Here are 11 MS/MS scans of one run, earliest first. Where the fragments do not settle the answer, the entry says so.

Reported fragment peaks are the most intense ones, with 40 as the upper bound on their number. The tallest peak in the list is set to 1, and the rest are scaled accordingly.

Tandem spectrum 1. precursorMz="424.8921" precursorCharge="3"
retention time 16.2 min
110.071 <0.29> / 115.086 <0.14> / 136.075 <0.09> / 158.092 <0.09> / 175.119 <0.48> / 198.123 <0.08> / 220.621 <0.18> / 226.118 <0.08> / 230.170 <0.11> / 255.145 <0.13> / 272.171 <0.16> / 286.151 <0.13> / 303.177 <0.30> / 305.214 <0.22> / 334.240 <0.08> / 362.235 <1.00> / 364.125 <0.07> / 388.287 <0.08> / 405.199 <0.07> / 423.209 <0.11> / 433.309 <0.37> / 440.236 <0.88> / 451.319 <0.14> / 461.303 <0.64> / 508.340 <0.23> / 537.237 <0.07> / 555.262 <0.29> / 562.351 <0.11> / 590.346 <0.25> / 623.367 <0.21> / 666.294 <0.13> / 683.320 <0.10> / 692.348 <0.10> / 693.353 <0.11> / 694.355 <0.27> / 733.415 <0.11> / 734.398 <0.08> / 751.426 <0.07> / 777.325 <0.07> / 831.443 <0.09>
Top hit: [TMTpro]-GVEQN[Deamidated]HQR
Certainty: 99%
Formula: C46[13C]7H86N16[15N]2O18 | Monoisotopic mass: 1271.6543 Da | Precursor neutral mass: 1271.654 Da
Explained peaks:
  362.24 b1
  440.24 y3
  461.30 b2
  175.12 y1
  433.31 a2
  303.18 y2
  555.26 y4
  110.07 immonium H
  590.35 b3
  305.21 cleaved tag
  220.62 y3 2+
  286.15 y2-NH3
  666.29 y5-NH3
  423.21 y3-NH3
  562.35 a3
  683.32 y5
  158.09 y1-NH3
  334.24 a1

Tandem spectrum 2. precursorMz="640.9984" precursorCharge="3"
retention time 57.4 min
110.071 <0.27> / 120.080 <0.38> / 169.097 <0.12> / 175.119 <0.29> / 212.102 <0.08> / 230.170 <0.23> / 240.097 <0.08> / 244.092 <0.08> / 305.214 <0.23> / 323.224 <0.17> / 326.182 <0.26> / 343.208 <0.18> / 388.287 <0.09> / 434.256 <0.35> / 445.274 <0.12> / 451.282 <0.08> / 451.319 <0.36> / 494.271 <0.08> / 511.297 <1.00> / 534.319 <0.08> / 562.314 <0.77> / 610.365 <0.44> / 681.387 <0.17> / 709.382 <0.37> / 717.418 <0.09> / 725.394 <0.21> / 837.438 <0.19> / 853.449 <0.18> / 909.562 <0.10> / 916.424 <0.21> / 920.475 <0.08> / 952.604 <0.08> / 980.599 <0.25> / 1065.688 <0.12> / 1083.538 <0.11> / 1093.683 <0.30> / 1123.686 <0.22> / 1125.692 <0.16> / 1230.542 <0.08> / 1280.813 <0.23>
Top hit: [TMTpro]-EQFQTEQDVPAPAR selected as M+1
Certainty: 99%
Formula: C77[13C]7H131N21[15N]2O28 | Monoisotopic mass: 1918.9709 Da | Precursor neutral mass: 1919.973 Da (M+1 peak)
Explained peaks:
  511.30 y5
  562.31 b2
  610.37 y6
  120.08 immonium F
  709.38 b3
  434.26 b1
  175.12 y1
  326.18 y3-NH3
  305.21 cleaved tag
  725.39 y7
  837.44 b4
  343.21 y3
  853.45 y8
  681.39 a3
  169.10 int(PA)
  1083.54 y10
  534.32 a2
  494.27 y5-NH3
  244.09 int(QD)
  920.48 b5-H2O

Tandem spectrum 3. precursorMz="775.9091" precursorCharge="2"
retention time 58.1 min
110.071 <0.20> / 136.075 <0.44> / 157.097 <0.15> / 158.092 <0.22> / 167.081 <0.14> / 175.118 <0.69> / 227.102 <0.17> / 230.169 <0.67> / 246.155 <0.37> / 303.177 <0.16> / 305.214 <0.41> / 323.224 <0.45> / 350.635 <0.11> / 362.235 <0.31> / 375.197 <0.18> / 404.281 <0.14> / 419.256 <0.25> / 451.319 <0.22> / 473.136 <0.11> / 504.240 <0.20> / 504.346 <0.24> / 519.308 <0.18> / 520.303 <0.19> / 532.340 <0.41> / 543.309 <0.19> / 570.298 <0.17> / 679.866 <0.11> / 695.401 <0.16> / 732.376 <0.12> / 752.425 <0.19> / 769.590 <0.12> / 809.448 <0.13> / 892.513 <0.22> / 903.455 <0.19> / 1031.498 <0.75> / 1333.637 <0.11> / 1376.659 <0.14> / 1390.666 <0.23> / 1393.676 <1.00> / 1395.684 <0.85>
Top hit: [TMTpro]-VDTLSPEEEAR selected as M+1
Certainty: 99%
Formula: C59[13C]7H109N15[15N]2O25 | Monoisotopic mass: 1548.7956 Da | Precursor neutral mass: 1549.804 Da (M+1 peak)
Explained peaks:
  1031.50 y9
  175.12 y1
  305.21 cleaved tag
  246.16 y2
  158.09 y1-NH3
  504.24 y4
  519.31 b2
  375.20 y3
  404.28 b1

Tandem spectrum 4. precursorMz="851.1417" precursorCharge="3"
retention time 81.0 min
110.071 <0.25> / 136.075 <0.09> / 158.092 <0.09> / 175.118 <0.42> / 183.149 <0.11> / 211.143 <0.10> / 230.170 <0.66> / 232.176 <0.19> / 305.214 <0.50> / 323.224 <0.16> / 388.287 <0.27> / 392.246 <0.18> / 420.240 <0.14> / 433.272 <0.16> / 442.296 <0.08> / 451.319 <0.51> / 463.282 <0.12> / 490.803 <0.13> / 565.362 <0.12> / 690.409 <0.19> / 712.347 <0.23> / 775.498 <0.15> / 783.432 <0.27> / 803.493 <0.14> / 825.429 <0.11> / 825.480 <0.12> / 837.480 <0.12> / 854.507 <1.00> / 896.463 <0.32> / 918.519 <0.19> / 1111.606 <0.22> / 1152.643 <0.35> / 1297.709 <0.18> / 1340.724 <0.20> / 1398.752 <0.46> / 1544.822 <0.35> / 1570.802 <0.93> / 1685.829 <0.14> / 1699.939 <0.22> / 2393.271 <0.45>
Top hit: [TMTpro]-QK[TMTpro]N[Deamidated]GDTSVQEPLLNLER selected as M+1
Certainty: 85%
Formula: C97[13C]14H186N26[15N]4O37 | Monoisotopic mass: 2549.3946 Da | Precursor neutral mass: 2550.403 Da (M+1 peak)
Explained peaks:
  854.51 y7
  1570.80 y14
  305.21 cleaved tag
  1398.75 y12
  175.12 y1
  1152.64 b5
  1111.61 y9
  1340.72 b7
  1297.71 y11
  433.27 b1
  1685.83 y15
  490.80 b3 2+
  837.48 y7-NH3
  183.15 int(PL-CO)
  211.14 int(PL)
  158.09 y1-NH3

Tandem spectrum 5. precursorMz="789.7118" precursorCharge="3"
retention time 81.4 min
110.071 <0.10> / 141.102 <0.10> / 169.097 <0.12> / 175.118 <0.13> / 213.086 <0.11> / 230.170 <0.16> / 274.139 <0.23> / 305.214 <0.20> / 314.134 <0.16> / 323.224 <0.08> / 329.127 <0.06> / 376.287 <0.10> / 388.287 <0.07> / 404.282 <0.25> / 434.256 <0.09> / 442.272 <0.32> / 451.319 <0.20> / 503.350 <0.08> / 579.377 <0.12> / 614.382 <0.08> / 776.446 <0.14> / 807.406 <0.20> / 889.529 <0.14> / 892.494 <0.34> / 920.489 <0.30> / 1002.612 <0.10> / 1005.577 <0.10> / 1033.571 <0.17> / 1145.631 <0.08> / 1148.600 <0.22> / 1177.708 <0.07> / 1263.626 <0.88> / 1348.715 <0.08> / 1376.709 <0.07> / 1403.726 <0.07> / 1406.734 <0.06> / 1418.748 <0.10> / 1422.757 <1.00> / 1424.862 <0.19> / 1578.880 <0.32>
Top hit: [TMTpro]-HP[Oxidation]HDIIDDINSGAVEC[Carbamidomethyl]PAS
Certainty: 20%
Other contenders: [TMTpro]-HPH[Oxidation]DIIDDINSGAVEC[Carbamidomethyl]PAS [20%]
The fragments leave the site open.
Precursor neutral mass: 2366.114 Da
Explained peaks for the first candidate:
  1263.63 b8
  892.49 a5
  442.27 b1
  920.49 b5
  274.14 y3
  1148.60 b7
  807.41 b4
  305.21 cleaved tag
  1033.57 b6
  110.07 immonium H
  1005.58 a6
  1348.72 a9
  1376.71 b9
  329.13 int(C[Carbamidomethyl]PA)

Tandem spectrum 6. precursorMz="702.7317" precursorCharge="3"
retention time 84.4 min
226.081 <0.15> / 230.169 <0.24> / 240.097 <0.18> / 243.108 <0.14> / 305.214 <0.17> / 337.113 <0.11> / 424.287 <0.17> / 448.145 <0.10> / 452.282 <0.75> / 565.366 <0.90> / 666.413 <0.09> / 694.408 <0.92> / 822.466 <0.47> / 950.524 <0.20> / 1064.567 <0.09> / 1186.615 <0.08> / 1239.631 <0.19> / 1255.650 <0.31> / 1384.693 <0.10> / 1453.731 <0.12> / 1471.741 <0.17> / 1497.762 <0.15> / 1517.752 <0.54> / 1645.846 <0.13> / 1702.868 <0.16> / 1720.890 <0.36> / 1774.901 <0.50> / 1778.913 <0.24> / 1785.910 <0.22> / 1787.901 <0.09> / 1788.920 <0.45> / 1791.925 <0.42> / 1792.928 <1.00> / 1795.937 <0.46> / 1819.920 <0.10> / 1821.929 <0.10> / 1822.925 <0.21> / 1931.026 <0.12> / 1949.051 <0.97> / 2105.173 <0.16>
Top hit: no peptide assigned
Precursor neutral mass: 2105.173 Da

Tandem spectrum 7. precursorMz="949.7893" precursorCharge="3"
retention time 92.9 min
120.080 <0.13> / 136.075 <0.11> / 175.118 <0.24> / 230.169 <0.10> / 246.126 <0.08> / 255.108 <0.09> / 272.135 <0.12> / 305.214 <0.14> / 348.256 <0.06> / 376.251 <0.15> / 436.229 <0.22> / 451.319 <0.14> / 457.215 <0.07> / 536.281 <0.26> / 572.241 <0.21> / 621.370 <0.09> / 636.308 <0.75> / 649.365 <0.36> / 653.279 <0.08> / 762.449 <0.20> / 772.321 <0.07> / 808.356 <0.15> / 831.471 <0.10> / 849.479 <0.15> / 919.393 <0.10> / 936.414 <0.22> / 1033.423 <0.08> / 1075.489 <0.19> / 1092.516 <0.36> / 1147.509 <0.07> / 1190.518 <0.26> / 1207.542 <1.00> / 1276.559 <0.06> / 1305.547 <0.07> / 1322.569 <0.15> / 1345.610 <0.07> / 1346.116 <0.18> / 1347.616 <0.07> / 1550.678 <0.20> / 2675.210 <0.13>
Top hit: [TMTpro]-AC[Carbamidomethyl]LISLGYDVEN[Deamidated]DRQGDAEFNR
Certainty: 99%
Formula: C114[13C]7H188N32[15N]2O43S | Monoisotopic mass: 2846.3466 Da | Precursor neutral mass: 2846.346 Da
Explained peaks:
  1207.54 y10
  636.31 y5
  1092.52 y9
  649.37 b3
  536.28 b2
  1190.52 y10-NH3
  175.12 y1
  436.23 y3
  936.41 y8
  1550.68 y13
  762.45 b4
  1075.49 y9-NH3
  849.48 b5
  1322.57 y11
  808.36 y7
  376.25 b1
  305.21 cleaved tag
  120.08 immonium F
  272.14 y2-NH3
  136.08 immonium Y
  919.39 y8-NH3
  831.47 b5-H2O
  621.37 a3
  653.28 y11-NH3 2+
  1305.55 y11-NH3
  457.22 int(DRQG)
  348.26 a1

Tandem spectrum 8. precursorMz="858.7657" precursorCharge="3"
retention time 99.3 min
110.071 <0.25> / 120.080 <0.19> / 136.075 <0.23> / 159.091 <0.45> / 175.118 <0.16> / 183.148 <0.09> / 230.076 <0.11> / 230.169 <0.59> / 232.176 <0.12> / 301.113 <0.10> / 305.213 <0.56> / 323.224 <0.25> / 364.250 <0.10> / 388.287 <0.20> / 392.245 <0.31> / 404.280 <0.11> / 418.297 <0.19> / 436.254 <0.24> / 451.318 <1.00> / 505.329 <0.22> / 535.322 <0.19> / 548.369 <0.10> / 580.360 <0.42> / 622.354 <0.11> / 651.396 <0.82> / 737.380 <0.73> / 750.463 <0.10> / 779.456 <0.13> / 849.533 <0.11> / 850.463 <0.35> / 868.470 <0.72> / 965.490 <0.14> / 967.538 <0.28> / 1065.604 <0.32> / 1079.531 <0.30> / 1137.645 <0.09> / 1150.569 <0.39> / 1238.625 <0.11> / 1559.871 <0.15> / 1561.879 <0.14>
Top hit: [TMTpro]-MVSDIN[Deamidated]NAWGC[Carbamidomethyl]LEQAEK[TMTpro]
Certainty: 95%
Formula: C98[13C]14H178N24[15N]4O36S2 | Monoisotopic mass: 2573.2751 Da | Precursor neutral mass: 2573.275 Da
Explained peaks:
  451.32 y1
  651.40 y3
  737.38 b4
  305.21 cleaved tag
  159.09 immonium W
  580.36 y2
  1150.57 b8
  850.46 b5
  1079.53 b7
  436.25 b1
  535.32 b2
  965.49 b6
  779.46 y4
  230.08 int(N[Deamidated]N)
  1238.63 y8
  622.35 b3
  301.11 int(N[Deamidated]NA)

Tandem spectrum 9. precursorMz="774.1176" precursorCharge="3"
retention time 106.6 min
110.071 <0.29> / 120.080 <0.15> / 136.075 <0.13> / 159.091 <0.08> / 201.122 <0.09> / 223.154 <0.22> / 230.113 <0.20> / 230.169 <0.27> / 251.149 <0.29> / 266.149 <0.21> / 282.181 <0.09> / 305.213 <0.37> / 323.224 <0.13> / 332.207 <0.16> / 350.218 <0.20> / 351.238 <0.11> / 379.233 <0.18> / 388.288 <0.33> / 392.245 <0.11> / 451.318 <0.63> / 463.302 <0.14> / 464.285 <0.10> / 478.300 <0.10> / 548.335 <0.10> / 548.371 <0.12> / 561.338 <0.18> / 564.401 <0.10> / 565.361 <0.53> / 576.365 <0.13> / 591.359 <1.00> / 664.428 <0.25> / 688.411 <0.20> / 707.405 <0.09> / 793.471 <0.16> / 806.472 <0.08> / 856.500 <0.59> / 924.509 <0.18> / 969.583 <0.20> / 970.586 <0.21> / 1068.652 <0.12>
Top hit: HIVLQPPAIVTQVMEVNK[TMTpro]
Certainty: 99%
Formula: C99[13C]7H179N25[15N]2O28S | Monoisotopic mass: 2319.3309 Da | Precursor neutral mass: 2319.331 Da
Explained peaks:
  591.36 b5
  451.32 y1
  856.50 b8
  565.36 y2
  305.21 cleaved tag
  110.07 immonium H
  251.15 b2
  664.43 y3
  223.15 a2
  970.59 b9 M+1
  266.15 int(PPA)
  969.58 b9
  688.41 b6
  350.22 b3
  230.11 int(TQ)
  379.23 int(PPAI)
  924.51 y5
  332.21 b3-H2O
  793.47 y4
  463.30 b4
  1068.65 b10
  548.34 y2-NH3
  478.30 int(PPAIV)
  201.12 int(VT)
  282.18 int(PAI)

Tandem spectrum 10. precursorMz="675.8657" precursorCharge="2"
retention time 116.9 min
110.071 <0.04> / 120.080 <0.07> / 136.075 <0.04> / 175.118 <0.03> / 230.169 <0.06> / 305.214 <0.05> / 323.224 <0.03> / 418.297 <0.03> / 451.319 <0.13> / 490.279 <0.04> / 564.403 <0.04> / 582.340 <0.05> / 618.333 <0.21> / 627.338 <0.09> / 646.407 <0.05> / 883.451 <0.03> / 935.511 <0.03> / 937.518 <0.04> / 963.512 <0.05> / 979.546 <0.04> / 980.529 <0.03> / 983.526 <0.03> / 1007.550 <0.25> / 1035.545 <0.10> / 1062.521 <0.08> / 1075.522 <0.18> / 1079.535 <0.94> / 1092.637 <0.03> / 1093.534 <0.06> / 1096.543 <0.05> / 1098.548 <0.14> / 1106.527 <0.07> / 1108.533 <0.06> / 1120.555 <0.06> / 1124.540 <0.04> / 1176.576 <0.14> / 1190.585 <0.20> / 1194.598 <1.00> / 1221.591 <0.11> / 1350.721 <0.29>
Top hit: [TMTpro]-YIAVSFIDP, carrying a sodium ion in place of a proton (+21.982 Da) at an undetermined site
Certainty: 40%
Precursor neutral mass: 1349.717 Da
Explained peaks:
  1350.72 precursor
  120.08 immonium F
  305.21 cleaved tag
  136.08 immonium Y
  883.45 y8

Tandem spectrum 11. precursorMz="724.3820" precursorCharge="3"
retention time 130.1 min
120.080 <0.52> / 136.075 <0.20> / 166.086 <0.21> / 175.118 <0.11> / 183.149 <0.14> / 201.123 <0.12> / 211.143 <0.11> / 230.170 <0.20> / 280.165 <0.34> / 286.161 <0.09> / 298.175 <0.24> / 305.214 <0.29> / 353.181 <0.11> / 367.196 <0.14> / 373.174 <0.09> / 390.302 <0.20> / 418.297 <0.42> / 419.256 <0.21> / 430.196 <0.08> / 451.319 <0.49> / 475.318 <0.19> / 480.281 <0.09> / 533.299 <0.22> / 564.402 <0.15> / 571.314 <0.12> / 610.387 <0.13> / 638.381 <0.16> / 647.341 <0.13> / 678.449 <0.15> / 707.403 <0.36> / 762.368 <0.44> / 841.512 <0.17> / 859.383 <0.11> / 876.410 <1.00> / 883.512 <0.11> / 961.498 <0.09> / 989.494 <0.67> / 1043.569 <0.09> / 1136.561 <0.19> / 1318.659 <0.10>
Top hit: [TMTpro]-NNNDNIFLSPLSISTAF
Certainty: 99%
Formula: C91[13C]7H152N22[15N]2O31 | Monoisotopic mass: 2170.1231 Da | Precursor neutral mass: 2170.124 Da
Explained peaks:
  876.41 b5
  989.49 b6
  120.08 immonium F
  762.37 b4
  280.17 int(LSP-H2O)
  305.21 cleaved tag
  298.18 int(LSP)
  533.30 b2
  419.26 b1
  166.09 y1
  1136.56 b7
  183.15 int(PL-CO)
  647.34 b3
  201.12 int(LS)
  211.14 int(PL)
  859.38 b5-NH3
  1318.66 b9-H2O
  961.50 a6

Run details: Species: Mus musculus. Sample details: material: chondrocytes; extract: total protein (unenriched); fraction: 11. For digestion, trypsin was used. Mass spectrometer: Orbitrap Fusion Lumos.